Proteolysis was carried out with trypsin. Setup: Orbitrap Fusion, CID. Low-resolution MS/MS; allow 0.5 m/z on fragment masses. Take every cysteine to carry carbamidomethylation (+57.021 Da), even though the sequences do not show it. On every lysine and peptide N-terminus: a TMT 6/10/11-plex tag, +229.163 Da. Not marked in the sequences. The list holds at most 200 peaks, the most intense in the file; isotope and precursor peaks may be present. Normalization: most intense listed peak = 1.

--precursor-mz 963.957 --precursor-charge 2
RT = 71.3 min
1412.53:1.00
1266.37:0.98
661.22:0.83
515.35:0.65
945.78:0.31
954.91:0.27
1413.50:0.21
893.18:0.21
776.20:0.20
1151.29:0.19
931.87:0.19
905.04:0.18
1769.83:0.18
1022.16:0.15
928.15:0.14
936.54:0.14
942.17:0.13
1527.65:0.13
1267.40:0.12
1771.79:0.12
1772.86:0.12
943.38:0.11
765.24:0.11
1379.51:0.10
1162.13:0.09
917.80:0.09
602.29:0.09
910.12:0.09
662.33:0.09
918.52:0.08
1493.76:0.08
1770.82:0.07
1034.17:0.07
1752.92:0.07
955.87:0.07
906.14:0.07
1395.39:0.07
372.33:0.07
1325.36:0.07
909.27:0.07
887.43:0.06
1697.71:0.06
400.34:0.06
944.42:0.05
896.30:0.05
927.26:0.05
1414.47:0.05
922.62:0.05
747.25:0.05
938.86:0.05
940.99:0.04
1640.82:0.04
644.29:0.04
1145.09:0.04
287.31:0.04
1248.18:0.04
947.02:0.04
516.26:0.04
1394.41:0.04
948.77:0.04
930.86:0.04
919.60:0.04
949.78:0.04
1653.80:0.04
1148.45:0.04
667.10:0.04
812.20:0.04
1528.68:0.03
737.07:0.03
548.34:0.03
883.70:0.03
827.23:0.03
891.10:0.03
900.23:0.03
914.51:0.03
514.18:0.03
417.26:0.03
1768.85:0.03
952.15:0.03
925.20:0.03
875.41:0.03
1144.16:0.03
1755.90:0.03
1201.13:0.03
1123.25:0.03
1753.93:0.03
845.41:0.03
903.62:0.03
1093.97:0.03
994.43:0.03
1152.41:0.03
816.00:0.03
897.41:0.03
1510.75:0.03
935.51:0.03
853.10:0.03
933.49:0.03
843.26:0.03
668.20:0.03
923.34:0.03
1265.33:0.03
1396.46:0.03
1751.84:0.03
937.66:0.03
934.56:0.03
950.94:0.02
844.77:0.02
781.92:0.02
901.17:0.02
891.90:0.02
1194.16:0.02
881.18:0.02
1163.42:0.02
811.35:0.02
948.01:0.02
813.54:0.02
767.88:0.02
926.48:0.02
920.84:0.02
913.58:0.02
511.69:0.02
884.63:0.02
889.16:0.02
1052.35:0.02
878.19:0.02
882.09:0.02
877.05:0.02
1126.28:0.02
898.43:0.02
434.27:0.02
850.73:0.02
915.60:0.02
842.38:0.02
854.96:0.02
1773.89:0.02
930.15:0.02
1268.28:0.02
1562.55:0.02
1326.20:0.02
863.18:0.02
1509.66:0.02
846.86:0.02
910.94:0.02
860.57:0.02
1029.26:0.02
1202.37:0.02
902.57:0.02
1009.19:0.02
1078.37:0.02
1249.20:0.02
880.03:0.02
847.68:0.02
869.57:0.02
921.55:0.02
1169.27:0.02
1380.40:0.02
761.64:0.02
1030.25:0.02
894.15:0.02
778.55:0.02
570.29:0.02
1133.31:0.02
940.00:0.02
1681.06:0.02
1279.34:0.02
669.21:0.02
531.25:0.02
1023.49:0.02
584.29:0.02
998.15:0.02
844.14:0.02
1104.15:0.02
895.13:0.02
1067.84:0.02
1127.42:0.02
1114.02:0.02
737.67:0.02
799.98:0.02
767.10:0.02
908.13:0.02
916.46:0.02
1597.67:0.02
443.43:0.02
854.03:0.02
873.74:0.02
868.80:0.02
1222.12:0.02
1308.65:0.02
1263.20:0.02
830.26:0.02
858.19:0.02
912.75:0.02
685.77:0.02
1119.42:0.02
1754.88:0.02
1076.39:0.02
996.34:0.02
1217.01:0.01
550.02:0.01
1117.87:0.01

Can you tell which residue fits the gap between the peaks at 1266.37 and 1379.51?
Peak-to-peak difference 113.14; matches leucine or isoleucine (L/I), residue mass 113.08.

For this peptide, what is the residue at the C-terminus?
The residue is arginine (R).

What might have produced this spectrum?
GLDSYQEEDLNCVR
Estimated probability: 99%

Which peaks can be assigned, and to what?
y(5) (661.22); y(6) (776.20); y(7) (905.04); y(9) (1162.13); y(10) (1325.36); y(11) (1412.53); y(12) (1527.65); b(3) (515.35); b(4) (602.29); b(5) (765.24); b(6) (893.18); b(7) (1022.16); b(8) (1151.29); b(9) (1266.37); b(10) (1379.51); y(11)-H2O (1394.41); y(11)-NH3 (1395.39); b(5)-H2O (747.25); b(6)-H2O (875.41); prec-H2O++ (954.91); b(3) M+1 (516.26); y(5) M+1 (662.33); b(6) M+1 (894.15); y(7) M+1 (906.14); b(8) M+1 (1152.41); b(9) M+1 (1267.40); y(10) M+1 (1326.20); b(10) M+1 (1380.40); y(11)-NH3 M+1 (1396.46); y(11) M+1 (1413.50); y(12) M+1 (1528.68)

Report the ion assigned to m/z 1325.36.
m/z 1325.36 is labelled y(10), which refers to the last 10 residues (YQEEDLNCVR), charge 1+.

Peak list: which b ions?
b3, b4, b5, b6, b7, b8, b9 and b10.

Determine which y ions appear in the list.
y5, y6, y7, y9, y10, y11 and y12.

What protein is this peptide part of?
Isoform 3 of Kinesin-like protein KIF13A (KIF13A, Q9H1H9-3), residues 1069 to 1082.